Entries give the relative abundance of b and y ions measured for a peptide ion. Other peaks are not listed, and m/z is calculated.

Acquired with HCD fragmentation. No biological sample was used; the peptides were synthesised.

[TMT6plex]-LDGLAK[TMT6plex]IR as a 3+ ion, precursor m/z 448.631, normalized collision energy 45
175.119	999	y1+
288.203	130	y2+
323.234	20	y3++
343.254	440	b1+
358.753	20	y4++
443.805	420	y6++
458.281	959	b2+
501.319	150	y7++
515.303	539	b3+
528.845	70	b6++
628.387	180	b4+
645.461	20	y3+
886.604	130	y6+
1001.630	80	y7+

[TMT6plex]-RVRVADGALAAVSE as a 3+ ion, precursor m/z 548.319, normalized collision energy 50
148.060	999	y1+
235.092	729	y2+
321.224	80	b3++
370.758	20	b4++
386.271	80	b1+
406.277	120	b5++
463.790	989	b6++
485.340	20	b2+
492.301	490	b7++
527.820	999	b8++
584.362	819	b9++
619.880	450	b10++
655.399	70	b11++
926.573	20	b6+
983.595	20	b7+
1054.632	60	b8+
1167.716	10	b9+

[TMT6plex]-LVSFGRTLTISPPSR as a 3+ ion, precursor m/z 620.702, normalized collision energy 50
175.119	999	y1+
228.632	20	y4++
262.151	70	y2+
343.254	839	b1+
359.204	220	y3+
379.214	10	y7++
442.323	599	b2+
445.276	140	b6++
456.257	519	y4+
486.280	120	y9++
495.800	90	b7++
529.355	629	b3+
543.289	340	y5+
552.342	110	b8++
602.866	160	b9++
656.373	190	y6+
666.375	20	y12++
676.423	170	b4+
702.924	20	b11++
733.445	220	b5+
757.420	210	y7+
870.504	90	y8+
971.552	100	y9+
990.593	20	b7+
1204.725	40	b9+

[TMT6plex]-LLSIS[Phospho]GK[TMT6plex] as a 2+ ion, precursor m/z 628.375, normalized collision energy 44
343.254	999	b1+
376.276	310	y1+
433.297	250	y2+
456.338	450	b2+
543.370	380	b3+
656.454	60	b4+

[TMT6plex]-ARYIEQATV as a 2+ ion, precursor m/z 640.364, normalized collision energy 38
118.086	90	y1+
219.134	400	y2+
290.171	20	y3+
301.207	20	b1+
367.232	50	b4++
431.753	579	b5++
457.308	50	b2+
495.782	999	b6++
531.301	529	b7++
581.825	360	b8++
620.372	30	b3+
733.456	40	b4+
862.498	220	b5+
979.521	30	y8+
990.557	180	b6+
1061.594	110	b7+
1162.642	30	b8+

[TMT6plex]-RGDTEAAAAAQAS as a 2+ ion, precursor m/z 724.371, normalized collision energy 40
106.050	70	y1+
177.087	30	y2+
305.146	20	y3+
386.271	50	b1+
430.227	220	b6++
465.746	689	b7++
501.264	999	b8++
536.783	759	b9++
558.320	150	b3+
572.301	230	b10++
636.331	100	b11++
671.849	10	b12++
788.410	80	b5+
859.447	70	b6+
930.484	130	b7+
1001.521	140	b8+
1072.558	120	b9+
1143.596	130	b10+

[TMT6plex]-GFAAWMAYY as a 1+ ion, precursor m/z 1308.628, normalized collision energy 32
287.192	80	b1+
434.260	240	b2+
505.297	500	b3+
576.334	999	b4+
762.414	859	b5+
893.454	809	b6+
964.491	699	b7+
1127.555	180	b8+

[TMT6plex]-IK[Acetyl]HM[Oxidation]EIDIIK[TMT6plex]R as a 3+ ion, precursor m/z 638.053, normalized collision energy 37
175.119	260	y1+
266.692	30	y2++
323.234	30	y3++
325.713	190	b3++
343.254	240	b1+
379.776	999	y4++
399.231	50	b4++
437.290	40	y5++
463.752	80	b5++
493.832	200	y6++
513.360	310	b2+
532.377	40	y2+
558.353	70	y7++
577.807	30	b7++
645.461	60	y3+
650.419	150	b3+
700.400	20	y9++
758.545	100	y4+
785.453	40	y10++
869.521	40	b10++
873.572	60	y5+
986.656	50	y6+
1115.699	50	y7+

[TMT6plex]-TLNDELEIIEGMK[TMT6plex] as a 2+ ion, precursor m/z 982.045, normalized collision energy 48
331.218	999	b1+
376.276	450	y1+
444.302	310	b2+
507.316	100	y2+
558.345	230	b3+
564.338	280	y3+
673.372	879	b4+
693.380	130	y4+
802.414	460	b5+
806.464	40	y5+
915.498	170	b6+
919.548	20	y6+
1044.541	210	b7+
1157.625	20	b8+

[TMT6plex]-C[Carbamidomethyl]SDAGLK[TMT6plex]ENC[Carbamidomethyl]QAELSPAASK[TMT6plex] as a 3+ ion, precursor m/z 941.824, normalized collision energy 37
351.721	20	y5++
376.276	290	y1+
390.201	180	b1+
463.308	320	y2+
477.233	50	b2+
534.345	310	y3+
592.260	659	b3+
595.834	170	b7++
605.382	130	y4+
660.355	200	b8++
663.297	60	b4+
702.435	999	y5+
717.377	130	b9++
720.318	90	b5+
789.467	509	y6+
797.392	130	b10++
833.402	90	b6+
861.421	380	b11++
896.940	290	b12++
902.551	240	y7+
961.461	709	b13++
996.035	50	y14++
1018.003	180	b14++
1031.593	140	y8+
1061.519	230	b15++
1102.631	130	y9+
1116.607	100	y17++
1217.636	40	y19++
1319.703	40	b8+
1390.720	40	y11+
1721.835	30	b11+

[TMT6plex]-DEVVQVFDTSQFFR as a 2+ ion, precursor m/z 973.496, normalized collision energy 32
175.119	220	y1+
322.187	50	y2+
345.197	380	b1+
469.256	50	y3+
474.240	669	b2+
573.308	699	b3+
597.314	40	y4+
672.377	569	b4+
684.346	80	y5+
785.394	999	y6+
800.435	599	b5+
899.504	440	b6+
900.421	120	y7+
1046.572	140	b7+
1047.489	350	y8+
1146.558	250	y9+
1161.599	460	b8+
1262.647	50	b9+
1274.616	340	y10+
1349.679	40	b10+
1373.685	380	y11+
1472.753	180	y12+
1477.737	40	b11+
1601.796	170	y13+
1624.806	30	b12+
1771.874	50	b13+